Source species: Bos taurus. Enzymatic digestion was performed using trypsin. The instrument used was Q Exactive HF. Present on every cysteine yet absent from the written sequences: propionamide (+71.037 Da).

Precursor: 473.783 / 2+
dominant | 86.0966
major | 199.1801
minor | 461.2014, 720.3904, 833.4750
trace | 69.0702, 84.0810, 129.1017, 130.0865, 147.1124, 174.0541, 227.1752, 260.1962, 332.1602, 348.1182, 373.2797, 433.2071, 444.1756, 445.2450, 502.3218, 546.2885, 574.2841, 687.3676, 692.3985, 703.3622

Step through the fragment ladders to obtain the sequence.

Neutral precursor mass: 945.551 Da, from m/z 473.783 at charge 2+.

y series read C-terminus first; origin at water plus a proton (19.018):
y1 147.1124: +128.0946 = K
y2 260.1962: +113.0838 = L/I
y3 373.2797: +113.0835 = L/I
y4 502.3218: +129.0421 = E
y? 720.3904: +218.0686 = perhaps A + M(+15.99), or M + S (order unknown)
y? 833.4750: +113.0846 = L/I
From the last y ion to the whole peptide (MH+): 113.08 = L/I

The b ions, taken from the N-terminus, build up from a proton (1.007):
b2 227.1752: +226.1679 = a mass that would fit L/I + L/I
b? 445.2450: +218.0698 = perhaps A + M(+15.99), or M + S (order unknown)
b? 574.2841: +129.0391 = E
b? 687.3676: +113.0835 = L/I
Remainder from the last b ion to MH+ minus water: 241.18 = perhaps K + L/I (order unknown)

Putting the steps together: LL<218.0698>ELLK. This is not a full sequence. Leu and Ile weigh the same, so both are written L.

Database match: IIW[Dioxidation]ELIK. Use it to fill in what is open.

218.0698 Da is W[Dioxidation], whose residues add up to 218.069.
Total: 945.554 Da calculated, 945.551 Da from the precursor.

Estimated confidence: 0.90
Annotation: imm. K-NH3 = 84.0810; imm. L/I = 86.0966; y1-H2O = 129.1017; y1-NH3 = 130.0865; y1 = 147.1124; a2 = 199.1801; b2 = 227.1752; y2 = 260.1962; int(IW[Dioxidation]) = 332.1602; int(W[Dioxidation]E) = 348.1182; y3 = 373.2797; b3 = 445.2450; int(IW[Dioxidation]E) = 461.2014; y4 = 502.3218; a4 = 546.2885; b4 = 574.2841; b5 = 687.3676; y5-NH3 = 703.3622; y5 = 720.3904; y6 = 833.4750